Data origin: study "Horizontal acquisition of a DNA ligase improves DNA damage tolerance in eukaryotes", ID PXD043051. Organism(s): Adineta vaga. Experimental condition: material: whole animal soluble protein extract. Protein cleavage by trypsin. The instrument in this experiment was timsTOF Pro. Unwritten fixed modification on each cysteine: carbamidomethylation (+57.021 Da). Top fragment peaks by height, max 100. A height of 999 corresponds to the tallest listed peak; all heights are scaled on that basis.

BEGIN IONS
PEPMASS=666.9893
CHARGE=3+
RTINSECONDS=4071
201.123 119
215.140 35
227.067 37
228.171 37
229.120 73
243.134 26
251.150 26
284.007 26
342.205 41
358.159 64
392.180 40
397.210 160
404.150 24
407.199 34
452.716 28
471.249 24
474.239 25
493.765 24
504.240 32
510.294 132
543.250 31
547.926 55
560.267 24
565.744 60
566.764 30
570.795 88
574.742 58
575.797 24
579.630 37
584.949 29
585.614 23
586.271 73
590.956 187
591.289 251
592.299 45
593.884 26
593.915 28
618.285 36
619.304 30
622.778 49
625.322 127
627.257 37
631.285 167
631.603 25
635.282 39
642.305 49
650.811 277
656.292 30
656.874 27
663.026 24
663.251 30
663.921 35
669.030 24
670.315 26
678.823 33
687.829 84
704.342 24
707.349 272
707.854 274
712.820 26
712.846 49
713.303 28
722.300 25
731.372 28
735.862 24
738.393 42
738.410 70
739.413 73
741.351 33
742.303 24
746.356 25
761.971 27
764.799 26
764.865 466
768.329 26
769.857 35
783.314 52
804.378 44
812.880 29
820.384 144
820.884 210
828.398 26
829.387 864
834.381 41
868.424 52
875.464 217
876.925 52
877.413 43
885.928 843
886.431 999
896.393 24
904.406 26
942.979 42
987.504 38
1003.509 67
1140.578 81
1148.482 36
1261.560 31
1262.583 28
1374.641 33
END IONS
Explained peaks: 886.431 = y14 2+ isotope, 829.387 = y13 2+, 885.928 = y14 2+, 764.865 = y12 2+, 650.811 = y10 2+, 707.854 = y11 2+ isotope, 707.349 = y11 2+, 591.289 = y14 3+ isotope, 875.464 = y7, 820.884 = y13-NH3 2+, 590.956 = y14 3+, 631.285 = b10 2+, 397.210 = y3, 820.384 = y13-H2O 2+, 510.294 = y4, 625.322 = y5, 201.123 = a2, 570.795 = y9 2+, 687.829 = b11 2+, 1140.578 = y9, 586.271 = b5, 229.120 = b2, 738.410 = y6, 1003.509 = y8, 358.159 = internal-IED, 876.925 = y14-H2O 2+, 622.778 = b10-NH3 2+, 642.305 = y10-NH3 2+, 877.413 = y14-NH3 2+, 342.205 = b3, 392.180 = internal-DLY, 215.140 = internal-IE-CO, 1374.641 = b11, 678.823 = b11-H2O 2+, 1261.560 = b10, 251.150 = internal-HL, 243.134 = internal-IE, 471.249 = b4
Interpretation: DIIEDICHQHLDLYSK
How sure: almost certain, 99%
Monoisotopic mass: 1997.9517 Da
Intensity explained: 77%
Precursor neutral mass: 1997.946 Da
Order not shown by the fragments: D1-I2, Y14-K16